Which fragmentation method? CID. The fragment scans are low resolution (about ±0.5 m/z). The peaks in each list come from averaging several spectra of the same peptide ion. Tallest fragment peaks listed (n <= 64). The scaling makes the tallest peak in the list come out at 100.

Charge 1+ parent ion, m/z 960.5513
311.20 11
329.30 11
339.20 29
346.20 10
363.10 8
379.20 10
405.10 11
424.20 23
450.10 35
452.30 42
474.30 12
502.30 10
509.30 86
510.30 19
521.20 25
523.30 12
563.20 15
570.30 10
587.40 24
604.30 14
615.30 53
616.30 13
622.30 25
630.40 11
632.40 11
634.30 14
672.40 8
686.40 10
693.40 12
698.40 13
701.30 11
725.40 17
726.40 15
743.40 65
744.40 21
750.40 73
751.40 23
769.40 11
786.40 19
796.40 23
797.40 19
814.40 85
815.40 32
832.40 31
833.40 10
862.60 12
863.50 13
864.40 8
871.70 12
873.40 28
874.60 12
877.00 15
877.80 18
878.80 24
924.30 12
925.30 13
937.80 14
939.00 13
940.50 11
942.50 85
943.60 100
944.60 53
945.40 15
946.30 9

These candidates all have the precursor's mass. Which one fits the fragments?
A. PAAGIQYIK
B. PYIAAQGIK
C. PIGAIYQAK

Candidate C: PIGAIYQAK.

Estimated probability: 0.99
Peak annotations: [(346.20, "y3"), (509.30, "y4"), (622.30, "y5"), (693.40, "y6"), (750.40, "y7"), (863.50, "y8"), (339.20, "b4"), (452.30, "b5"), (615.30, "b6"), (743.40, "b7"), (814.40, "b8"), (725.40, "b7-18"), (796.40, "b8-18"), (311.20, "a4"), (786.40, "a8"), (942.50, "prec-18"), (510.30, "y4 M+1"), (616.30, "b6 M+1"), (744.40, "b7 M+1"), (751.40, "y7 M+1"), (815.40, "b8 M+1"), (864.40, "y8 M+1")]